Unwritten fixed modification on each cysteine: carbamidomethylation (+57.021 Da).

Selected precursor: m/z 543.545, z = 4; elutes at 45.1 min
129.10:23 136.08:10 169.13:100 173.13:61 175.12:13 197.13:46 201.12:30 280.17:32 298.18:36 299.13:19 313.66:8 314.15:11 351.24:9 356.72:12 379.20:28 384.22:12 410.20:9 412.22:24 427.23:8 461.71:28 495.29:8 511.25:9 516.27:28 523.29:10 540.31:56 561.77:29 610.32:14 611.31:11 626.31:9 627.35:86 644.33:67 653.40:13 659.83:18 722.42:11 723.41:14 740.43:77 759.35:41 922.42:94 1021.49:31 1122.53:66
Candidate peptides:
- SIKPSNILPVTVYDQHGFR (0.99)
Formula: C99H155N27O28 | Species: Homo sapiens | Observed mass: 2170.151 Da
Ion assignments: immonium Y at 136.08, int PV-CO at 169.13, a2 at 173.13, y1 at 175.12, int PV at 197.13, b2 at 201.12, int PVT-H2O at 280.17, int PVT at 298.18, int PSN at 299.13, y5-NH3^2 at 314.15, int PSNI at 412.22, int KPSN at 427.23, y7^2 at 461.71, b5-H2O at 495.29, y8^2 at 511.25, y4 at 516.27, y9^2 at 561.77, b6-NH3 at 610.32, b6 at 627.35, y5 at 644.33, y11^2 at 659.83, b7-H2O at 722.42, b7-NH3 at 723.41, b7 at 740.43, y6 at 759.35, y7 at 922.42, y8 at 1021.49, y9 at 1122.53

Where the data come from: Species: Homo sapiens. Fragmentation used: HCD.